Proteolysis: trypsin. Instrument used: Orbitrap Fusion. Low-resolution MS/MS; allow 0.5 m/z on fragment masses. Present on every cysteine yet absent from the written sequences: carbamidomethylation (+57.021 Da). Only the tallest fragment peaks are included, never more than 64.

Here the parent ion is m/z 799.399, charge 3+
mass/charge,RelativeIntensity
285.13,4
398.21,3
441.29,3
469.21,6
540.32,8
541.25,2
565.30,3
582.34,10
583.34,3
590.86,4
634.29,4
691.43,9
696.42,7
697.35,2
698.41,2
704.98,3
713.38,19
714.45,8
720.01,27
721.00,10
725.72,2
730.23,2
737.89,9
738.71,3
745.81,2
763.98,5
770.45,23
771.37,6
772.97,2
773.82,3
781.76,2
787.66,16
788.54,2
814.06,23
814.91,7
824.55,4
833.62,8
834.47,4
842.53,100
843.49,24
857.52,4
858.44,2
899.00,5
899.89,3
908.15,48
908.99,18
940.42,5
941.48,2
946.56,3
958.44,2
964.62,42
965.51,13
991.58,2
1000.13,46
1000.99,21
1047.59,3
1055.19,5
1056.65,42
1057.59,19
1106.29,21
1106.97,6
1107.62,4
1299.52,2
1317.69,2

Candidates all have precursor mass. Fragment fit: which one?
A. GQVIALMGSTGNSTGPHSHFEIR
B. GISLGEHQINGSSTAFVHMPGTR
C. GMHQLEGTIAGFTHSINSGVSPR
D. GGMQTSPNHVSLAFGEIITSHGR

Candidate A. Looking at matched b and y ions, we get 23 for A, 4 for B, 2 for C and 2 for D.

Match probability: 99%
Interpreted peaks:
540.32: y9 2+
590.86: y10 2+
634.29: y11 2+
691.43: y12 2+
720.01: y13 2+
814.06: y15 2+
842.53: y16 2+
908.15: y17 2+
964.62: y18 2+
1000.13: y19 2+
1056.65: y20 2+
1106.29: y21 2+
737.89: y21 3+
285.13: b3
398.21: b4
469.21: b5
582.34: b6
713.38: b7
857.52: b9
958.44: b10
1317.69: b14
1055.19: b21 2+
833.62: y16-H2O 2+
696.42: b7-NH3
940.42: b10-H2O
770.45: b8 or y14 2+
583.34: b6 13C
697.35: b7-NH3 13C
714.45: b7 13C
858.44: b9 13C